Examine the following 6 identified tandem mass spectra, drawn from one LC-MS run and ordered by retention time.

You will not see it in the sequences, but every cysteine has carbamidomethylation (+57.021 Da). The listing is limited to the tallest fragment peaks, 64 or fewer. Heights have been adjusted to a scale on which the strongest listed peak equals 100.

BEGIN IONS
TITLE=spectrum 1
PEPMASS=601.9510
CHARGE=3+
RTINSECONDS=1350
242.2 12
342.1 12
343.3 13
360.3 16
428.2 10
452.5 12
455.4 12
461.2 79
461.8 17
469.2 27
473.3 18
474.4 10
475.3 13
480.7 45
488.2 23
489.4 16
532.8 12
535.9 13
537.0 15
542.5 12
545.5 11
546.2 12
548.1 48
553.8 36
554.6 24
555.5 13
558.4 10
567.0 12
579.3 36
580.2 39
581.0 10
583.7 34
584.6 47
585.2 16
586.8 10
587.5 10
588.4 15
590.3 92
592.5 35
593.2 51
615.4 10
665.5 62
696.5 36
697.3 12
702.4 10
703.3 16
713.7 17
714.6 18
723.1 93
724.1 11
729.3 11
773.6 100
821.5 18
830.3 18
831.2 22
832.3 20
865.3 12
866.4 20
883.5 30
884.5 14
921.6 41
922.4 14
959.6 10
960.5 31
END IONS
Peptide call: SGNTDGDHVPQVQAGHGK
Conf.: 90%
Explained intensity: 37%
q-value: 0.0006
Peak assignments: 469.2 is y5, 696.5 is y7, 921.6 is y9, 461.2 is y9 2+, 665.5 is y13 2+, 723.1 is y14 2+, 773.6 is y15 2+, 360.3 is b4, 475.3 is b5, 883.5 is b9, 242.2 is b3-NH3, 342.1 is b4-H2O, 579.3 is y11 2+ or y6-H2O, 697.3 is y7 13C, 884.5 is b9 13C

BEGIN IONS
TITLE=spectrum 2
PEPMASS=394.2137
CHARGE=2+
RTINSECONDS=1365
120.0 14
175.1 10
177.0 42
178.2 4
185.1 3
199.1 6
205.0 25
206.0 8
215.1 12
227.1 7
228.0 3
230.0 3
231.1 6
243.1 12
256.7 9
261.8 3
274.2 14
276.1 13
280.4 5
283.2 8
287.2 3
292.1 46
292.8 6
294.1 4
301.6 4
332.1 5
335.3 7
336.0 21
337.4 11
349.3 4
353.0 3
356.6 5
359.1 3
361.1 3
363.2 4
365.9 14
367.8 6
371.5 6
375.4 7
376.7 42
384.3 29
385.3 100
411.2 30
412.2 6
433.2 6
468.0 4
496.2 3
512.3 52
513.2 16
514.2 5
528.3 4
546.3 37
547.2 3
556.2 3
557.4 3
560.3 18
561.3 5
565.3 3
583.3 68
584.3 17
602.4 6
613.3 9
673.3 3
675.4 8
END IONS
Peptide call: GFATHVR
Conf.: 99%
Explained intensity: 59%
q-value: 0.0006
Peak assignments: 175.1 is y1, 274.2 is y2, 411.2 is y3, 512.3 is y4, 256.7 is y4 2+, 583.3 is y5, 292.1 is y5 2+, 365.9 is y6 2+, 205.0 is b2, 276.1 is b3, 514.2 is b5, 613.3 is b6, 565.3 is y5-H2O, 359.1 is b4-H2O, 496.2 is b5-H2O, 177.0 is a2, 385.3 is parent-H2O 2+, 120.0 is Imm-F, 412.2 is y3 13C, 513.2 is y4 13C, 584.3 is y5 13C

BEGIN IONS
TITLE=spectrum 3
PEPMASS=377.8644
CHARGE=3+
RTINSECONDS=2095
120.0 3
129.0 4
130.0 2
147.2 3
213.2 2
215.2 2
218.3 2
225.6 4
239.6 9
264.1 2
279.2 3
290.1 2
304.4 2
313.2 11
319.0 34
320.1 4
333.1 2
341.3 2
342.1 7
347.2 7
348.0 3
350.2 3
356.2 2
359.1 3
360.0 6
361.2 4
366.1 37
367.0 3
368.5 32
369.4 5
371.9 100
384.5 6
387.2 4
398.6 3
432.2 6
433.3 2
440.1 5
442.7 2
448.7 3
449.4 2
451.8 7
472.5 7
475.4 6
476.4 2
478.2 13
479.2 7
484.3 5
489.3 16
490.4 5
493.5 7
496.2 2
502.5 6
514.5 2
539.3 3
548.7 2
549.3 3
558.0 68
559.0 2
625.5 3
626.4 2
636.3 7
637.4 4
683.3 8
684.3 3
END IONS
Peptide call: QTEHFGITAK
Conf.: 99%
Explained intensity: 43%
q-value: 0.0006
Peak assignments: 147.2 is y1, 432.2 is y4, 489.3 is y5, 636.3 is y6, 359.1 is b3, 496.2 is b4, 478.2 is b4-H2O, 239.6 is b4-H2O 2+, 313.2 is b5-H2O 2+, 683.3 is b6-NH3, 319.0 is y3 or y6 2+, 371.9 is parent-H2O 3+, 120.0 is Imm-F, 433.3 is y4 13C, 490.4 is y5 13C, 637.4 is y6 13C, 684.3 is b6-NH3 13C

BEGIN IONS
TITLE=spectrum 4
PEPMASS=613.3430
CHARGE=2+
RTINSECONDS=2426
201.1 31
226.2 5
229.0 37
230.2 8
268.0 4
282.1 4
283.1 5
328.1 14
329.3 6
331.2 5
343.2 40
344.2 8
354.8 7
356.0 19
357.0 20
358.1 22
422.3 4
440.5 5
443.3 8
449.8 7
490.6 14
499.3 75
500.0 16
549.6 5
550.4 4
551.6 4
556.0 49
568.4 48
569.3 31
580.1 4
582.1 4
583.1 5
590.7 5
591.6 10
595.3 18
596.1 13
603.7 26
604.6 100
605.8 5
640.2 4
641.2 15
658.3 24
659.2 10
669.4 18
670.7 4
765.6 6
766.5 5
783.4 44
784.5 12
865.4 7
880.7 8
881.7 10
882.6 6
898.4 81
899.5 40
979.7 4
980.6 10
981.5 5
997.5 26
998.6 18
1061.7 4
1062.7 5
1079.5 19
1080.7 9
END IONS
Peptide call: DLVDNTPKPVK
Conf.: 99%
Explained intensity: 67%
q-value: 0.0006
Peak assignments: 343.2 is y3, 568.4 is y5, 669.4 is y6, 783.4 is y7, 898.4 is y8, 449.8 is y8 2+, 997.5 is y9, 499.3 is y9 2+, 556.0 is y10 2+, 229.0 is b2, 328.1 is b3, 443.3 is b4, 658.3 is b6, 1079.5 is b10, 640.2 is b6-H2O, 641.2 is b6-NH3, 865.4 is b8-H2O, 201.1 is a2, 604.6 is parent-H2O 2+, 659.2 is b6 13C, 784.5 is y7 13C, 899.5 is y8 13C, 998.6 is y9 13C

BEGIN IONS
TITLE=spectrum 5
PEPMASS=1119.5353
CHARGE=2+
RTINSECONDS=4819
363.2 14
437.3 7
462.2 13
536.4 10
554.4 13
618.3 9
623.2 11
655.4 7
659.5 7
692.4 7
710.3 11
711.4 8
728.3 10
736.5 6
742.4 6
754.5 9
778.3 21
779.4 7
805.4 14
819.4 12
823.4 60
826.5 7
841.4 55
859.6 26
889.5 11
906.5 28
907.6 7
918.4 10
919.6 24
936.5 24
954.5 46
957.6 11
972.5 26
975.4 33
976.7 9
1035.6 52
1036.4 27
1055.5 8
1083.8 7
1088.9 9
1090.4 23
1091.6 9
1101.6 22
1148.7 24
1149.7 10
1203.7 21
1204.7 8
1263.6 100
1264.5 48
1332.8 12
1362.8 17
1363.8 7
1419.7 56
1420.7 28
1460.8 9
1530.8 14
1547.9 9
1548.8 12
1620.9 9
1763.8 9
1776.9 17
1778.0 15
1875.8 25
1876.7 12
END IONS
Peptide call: VFIDSEQGVDIEQCGVVSEK
Conf.: 99%
Explained intensity: 62%
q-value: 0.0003
Peak assignments: 363.2 is y3, 462.2 is y4, 618.3 is y6, 778.3 is y7, 906.5 is y8, 1035.6 is y9, 1148.7 is y10, 1263.6 is y11, 1362.8 is y12, 1419.7 is y13, 710.3 is y13 2+, 1547.9 is y14, 1763.8 is y16, 819.4 is b7, 975.4 is b9, 1090.4 is b10, 1203.7 is b11, 1332.8 is b12, 1460.8 is b13, 1620.9 is b14, 1776.9 is b16, 1875.8 is b17, 889.5 is y8-NH3, 1530.8 is y14-NH3, 859.6 is b8-NH3, 957.6 is b9-H2O, 779.4 is y7 13C, 907.6 is y8 13C, 1091.6 is b10 13C, 1149.7 is y10 13C, 1204.7 is b11 13C, 1264.5 is y11 13C, 1363.8 is y12 13C, 1420.7 is y13 13C, 1778.0 is b16 13C, 1876.7 is b17 13C

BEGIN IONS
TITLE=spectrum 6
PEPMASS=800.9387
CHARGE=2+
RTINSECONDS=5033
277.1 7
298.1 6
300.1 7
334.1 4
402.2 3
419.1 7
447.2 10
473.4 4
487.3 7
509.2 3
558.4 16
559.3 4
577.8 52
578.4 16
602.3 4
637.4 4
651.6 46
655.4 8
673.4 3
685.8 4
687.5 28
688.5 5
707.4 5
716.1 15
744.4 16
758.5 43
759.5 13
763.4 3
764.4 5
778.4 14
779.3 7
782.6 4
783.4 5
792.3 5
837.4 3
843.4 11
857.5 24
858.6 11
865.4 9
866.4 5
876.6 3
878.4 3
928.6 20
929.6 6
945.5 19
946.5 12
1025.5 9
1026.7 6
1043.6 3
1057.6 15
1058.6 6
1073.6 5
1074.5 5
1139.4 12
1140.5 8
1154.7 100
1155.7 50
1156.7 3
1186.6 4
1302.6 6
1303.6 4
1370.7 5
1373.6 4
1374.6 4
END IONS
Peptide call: LGEFPEAVAEAALKR
Conf.: 99%
Explained intensity: 71%
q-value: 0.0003
Peak assignments: 487.3 is y4, 558.4 is y5, 687.5 is y6, 758.5 is y7, 857.5 is y8, 928.6 is y9, 1057.6 is y10, 1154.7 is y11, 577.8 is y11 2+, 651.6 is y12 2+, 716.1 is y13 2+, 300.1 is b3, 447.2 is b4, 673.4 is b6, 744.4 is b7, 843.4 is b8, 1043.6 is b10, 655.4 is b6-H2O, 1025.5 is b10-H2O, 419.1 is a4, 559.3 is y5 13C, 688.5 is y6 13C, 759.5 is y7 13C, 858.6 is y8 13C, 929.6 is y9 13C, 1058.6 is y10 13C, 1155.7 is y11 13C

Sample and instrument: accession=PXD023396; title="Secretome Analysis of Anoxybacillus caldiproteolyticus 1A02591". In terms of species, the sample is from Thermaerobacillus caldiproteolyticus. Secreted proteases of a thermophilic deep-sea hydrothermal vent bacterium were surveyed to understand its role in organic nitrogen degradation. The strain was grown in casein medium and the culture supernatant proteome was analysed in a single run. Conditions of this sample: strain: 1A02591; material: culture supernatant (secretome); medium: casein medium (0.3% casein, 0.2% yeast extract, artificial seawater, pH 7.5); time: 12 h growth at 55°C; extract: TCA/acetone precipitated proteins, trypsin digest; genome: JAEILW000000000. Digestion: trypsin. Setup: LTQ Orbitrap Elite, CID. Fragment m/z values are accurate only to about 0.5.